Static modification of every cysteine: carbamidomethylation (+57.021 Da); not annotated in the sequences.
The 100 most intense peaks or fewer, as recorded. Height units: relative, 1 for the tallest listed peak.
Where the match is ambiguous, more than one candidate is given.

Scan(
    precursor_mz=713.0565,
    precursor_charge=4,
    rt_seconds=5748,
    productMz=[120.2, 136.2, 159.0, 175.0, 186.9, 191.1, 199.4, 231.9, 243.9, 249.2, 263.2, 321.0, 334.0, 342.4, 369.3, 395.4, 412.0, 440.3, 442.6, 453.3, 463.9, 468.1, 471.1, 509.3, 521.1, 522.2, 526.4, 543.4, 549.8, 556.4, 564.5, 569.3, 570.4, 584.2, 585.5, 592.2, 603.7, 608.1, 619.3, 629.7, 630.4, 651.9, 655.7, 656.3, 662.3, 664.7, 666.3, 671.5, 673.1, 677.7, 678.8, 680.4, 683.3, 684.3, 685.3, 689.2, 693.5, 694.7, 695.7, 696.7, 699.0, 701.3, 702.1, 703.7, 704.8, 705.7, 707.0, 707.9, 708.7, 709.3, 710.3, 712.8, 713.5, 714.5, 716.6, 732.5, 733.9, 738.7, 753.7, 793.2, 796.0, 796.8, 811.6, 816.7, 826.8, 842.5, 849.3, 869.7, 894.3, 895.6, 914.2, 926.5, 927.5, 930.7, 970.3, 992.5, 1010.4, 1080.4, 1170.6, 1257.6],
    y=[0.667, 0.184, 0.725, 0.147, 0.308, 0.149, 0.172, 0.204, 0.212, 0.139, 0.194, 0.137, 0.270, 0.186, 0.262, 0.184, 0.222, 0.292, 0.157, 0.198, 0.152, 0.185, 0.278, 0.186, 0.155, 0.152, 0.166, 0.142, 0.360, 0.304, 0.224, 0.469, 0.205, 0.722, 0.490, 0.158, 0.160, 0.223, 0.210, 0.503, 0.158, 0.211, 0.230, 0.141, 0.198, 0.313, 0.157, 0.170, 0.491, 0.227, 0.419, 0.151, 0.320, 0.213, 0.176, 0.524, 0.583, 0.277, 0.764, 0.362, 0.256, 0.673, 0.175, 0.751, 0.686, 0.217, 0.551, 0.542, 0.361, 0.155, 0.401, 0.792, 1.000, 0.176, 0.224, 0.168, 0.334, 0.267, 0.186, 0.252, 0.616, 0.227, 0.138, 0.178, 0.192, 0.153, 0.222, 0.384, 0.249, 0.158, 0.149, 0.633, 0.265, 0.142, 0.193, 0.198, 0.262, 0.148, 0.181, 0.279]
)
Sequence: HGFEIVQDWFDFASCDYYEAHGR (secure)
Elemental formula: C130H169N33O39S; Precursor error: -0.3 ppm; Share of listed intensity explained: 29%; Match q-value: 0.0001
Annotation: 120.2: imm(F), 136.2: imm(Y), 159.0: imm(W), 342.4: b6++ or b3+, 369.3: y3+, 440.3: y4+, 453.3: b4-H2O+, 463.9: b8++, 471.1: b4+, 569.3: y5+, 570.4: y5+ isotope, 584.2: b5+, 630.4: b10++, 664.7: y11++, 683.3: b6+, 732.5: y6+, 738.7: y12++, 796.0: y13++, 811.6: b7+, 869.7: y14++, 926.5: b8+, 927.5: b8+ isotope, 992.5: y8-H2O+, 1010.4: y8+, 1170.6: y9+, 1257.6: y10+

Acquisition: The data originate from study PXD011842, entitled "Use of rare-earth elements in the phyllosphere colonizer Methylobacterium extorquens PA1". The sample material stems from Methylorubrum extorquens PA1. The sample: strain: PA1; material: bacterial cells; setting: in planta (Arabidopsis thaliana phyllosphere). The peptides result from digestion with trypsin. Spectra were acquired by HCD fragmentation; the instrument was Orbitrap Fusion. MS2 resolution: low (0.5 m/z tolerance).